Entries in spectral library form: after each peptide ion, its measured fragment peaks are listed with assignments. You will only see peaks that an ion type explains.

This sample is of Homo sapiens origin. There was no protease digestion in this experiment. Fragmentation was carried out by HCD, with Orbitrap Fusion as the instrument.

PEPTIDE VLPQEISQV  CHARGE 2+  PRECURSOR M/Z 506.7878
peak 84.044 312 = imm(E-H2O)
peak 86.096 659 = imm(L/I)
peak 101.071 233 = imm(Q)
peak 118.086 492 = y(1)
peak 185.165 580 = a(2)
peak 198.087 73 = int(SQ-H2O)
peak 198.124 98 = int(PQ-CO)
peak 213.160 363 = b(2)
peak 216.098 391 = int(SQ)
peak 226.119 642 = int(PQ)
peak 228.134 158 = y(2)-H2O
peak 229.118 205 = y(2)-NH3
peak 246.145 120 = y(2)
peak 258.109 89 = int(QE)
peak 316.151 248 = y(3)-NH3
peak 333.177 712 = y(3)
peak 355.162 881 = int(PQE)
peak 371.193 48 = int(QEI)
peak 438.271 68 = b(4)
peak 446.261 82 = y(4)
peak 468.246 525 = int(LPQE)
peak 555.278 125 = int(PQEIS)
peak 567.314 253 = b(5)
peak 575.304 56 = y(5)
peak 652.403 58 = a(6)
peak 680.398 999 = b(6)
peak 683.336 187 = int(PQEISQ)
peak 749.419 52 = b(7)-H2O
peak 767.430 94 = b(7)
peak 782.405 47 = y(7)-H2O
peak 783.391 73 = y(7)-NH3
peak 800.415 462 = y(7)
peak 877.478 48 = b(8)-H2O
peak 895.488 256 = b(8)
Posterior probability: 99%